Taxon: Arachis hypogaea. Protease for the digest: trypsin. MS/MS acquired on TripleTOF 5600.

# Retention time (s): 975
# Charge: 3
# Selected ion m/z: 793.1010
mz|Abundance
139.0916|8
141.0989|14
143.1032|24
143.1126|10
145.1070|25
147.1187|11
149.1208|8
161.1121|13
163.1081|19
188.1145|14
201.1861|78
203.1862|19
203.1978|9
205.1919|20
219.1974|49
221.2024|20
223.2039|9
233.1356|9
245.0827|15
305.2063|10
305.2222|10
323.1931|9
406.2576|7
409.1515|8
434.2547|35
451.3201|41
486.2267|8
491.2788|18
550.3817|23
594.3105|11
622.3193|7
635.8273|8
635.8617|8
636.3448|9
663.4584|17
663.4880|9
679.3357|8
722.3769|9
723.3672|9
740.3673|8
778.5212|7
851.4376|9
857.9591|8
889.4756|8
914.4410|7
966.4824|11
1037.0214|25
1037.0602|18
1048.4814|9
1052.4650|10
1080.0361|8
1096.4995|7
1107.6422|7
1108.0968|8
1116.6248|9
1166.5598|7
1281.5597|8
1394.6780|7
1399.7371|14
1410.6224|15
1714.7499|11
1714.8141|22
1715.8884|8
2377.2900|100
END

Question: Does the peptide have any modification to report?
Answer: Yes, the peptide bears an iTRAQ 8-plex tag on the N-terminus, an iTRAQ 8-plex tag on K5 and an iTRAQ 8-plex tag on K13.

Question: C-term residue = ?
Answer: It is lysine (K).

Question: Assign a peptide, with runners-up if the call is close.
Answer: (itraq8)-EGMTK(itraq8)DEAEDLVK(itraq8) 0.99

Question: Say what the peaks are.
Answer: 451.32: y1, 434.25: b1, 550.38: y2, 491.28: b2, 1399.74: b7, 723.37: b4, 635.86: b6^2+, 406.26: a1, 622.32: b3

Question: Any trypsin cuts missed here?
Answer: 1: after K5.